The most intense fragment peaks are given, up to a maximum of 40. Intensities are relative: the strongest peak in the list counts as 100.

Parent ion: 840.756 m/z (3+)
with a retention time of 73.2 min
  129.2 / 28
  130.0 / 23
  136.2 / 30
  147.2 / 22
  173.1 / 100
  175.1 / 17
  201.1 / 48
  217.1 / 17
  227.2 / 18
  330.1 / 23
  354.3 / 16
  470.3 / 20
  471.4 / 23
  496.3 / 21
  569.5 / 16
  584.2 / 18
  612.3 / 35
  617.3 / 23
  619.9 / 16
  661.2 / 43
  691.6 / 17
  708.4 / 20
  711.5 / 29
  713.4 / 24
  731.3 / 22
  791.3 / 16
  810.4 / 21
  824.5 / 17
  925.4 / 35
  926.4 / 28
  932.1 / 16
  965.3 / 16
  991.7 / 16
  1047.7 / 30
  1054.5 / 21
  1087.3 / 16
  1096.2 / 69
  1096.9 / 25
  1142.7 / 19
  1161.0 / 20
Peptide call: TVEPPFKPLLQSEEDVSQFDSK
Confidence: 90%
Molecular formula: C113H174N26O39 | Monoisotopic mass: 2519.2431 Da | Matched intensity: 51% | Bonds covered: 10 of 21 | Stretches of unproven order: T1-V2, P5-E13, S17-Q18, D20-S21
Peak identities: {"173.1": "a2", "1096.2": "y19^2+", "201.1": "b2", "925.4": "y8", "1047.7": "y18^2+", "711.5": "y6", "129.2": "y1-H2O", "330.1": "b3", "731.3": "y19^3+", "147.2": "y1", "810.4": "y7", "496.3": "y4", "1054.5": "y9", "1161.0": "y20^2+", "217.1": "y2-NH3", "175.1": "y3^2+"}

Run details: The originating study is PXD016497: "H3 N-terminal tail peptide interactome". In terms of species, the sample is from Xenopus laevis. The protein sample was treated with trypsin for digestion. Instrument: Orbitrap Fusion, HCD. Low-resolution MS/MS; allow 0.5 m/z on fragment masses.